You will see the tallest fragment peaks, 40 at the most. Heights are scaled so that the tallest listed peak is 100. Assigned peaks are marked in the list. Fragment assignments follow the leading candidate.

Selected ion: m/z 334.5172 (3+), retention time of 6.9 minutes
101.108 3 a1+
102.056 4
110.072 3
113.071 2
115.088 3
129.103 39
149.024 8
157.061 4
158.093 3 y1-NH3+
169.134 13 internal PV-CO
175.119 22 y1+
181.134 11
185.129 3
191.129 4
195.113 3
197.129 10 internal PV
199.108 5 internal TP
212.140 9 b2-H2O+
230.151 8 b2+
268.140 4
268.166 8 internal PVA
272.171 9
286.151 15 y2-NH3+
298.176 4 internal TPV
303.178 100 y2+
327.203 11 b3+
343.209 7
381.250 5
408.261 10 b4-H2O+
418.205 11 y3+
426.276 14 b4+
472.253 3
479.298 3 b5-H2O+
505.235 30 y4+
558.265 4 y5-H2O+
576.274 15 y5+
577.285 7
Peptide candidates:
1. KTPVASDQR 0.99
Molecular formula: C41H72N14O15
Mass error: -0.4 ppm
Intensity explained: 71%
Backbone bonds with an ion: 7 of 8
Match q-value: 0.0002
Measured neutral mass: 1000.530 Da

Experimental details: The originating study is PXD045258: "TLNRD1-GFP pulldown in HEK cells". The biological source of the sample is Homo sapiens. Experimental condition: strain: HEK293T; material: cell lysate; genotype: transient expression of GFP; treatment: GFP bait (control); medium: DMEM with 10% fetal bovine serum; extract: GFP-Trap pulldown. Digestion of the proteins employed trypsin. Fragmentation was carried out by HCD, with Orbitrap Fusion Lumos as the instrument.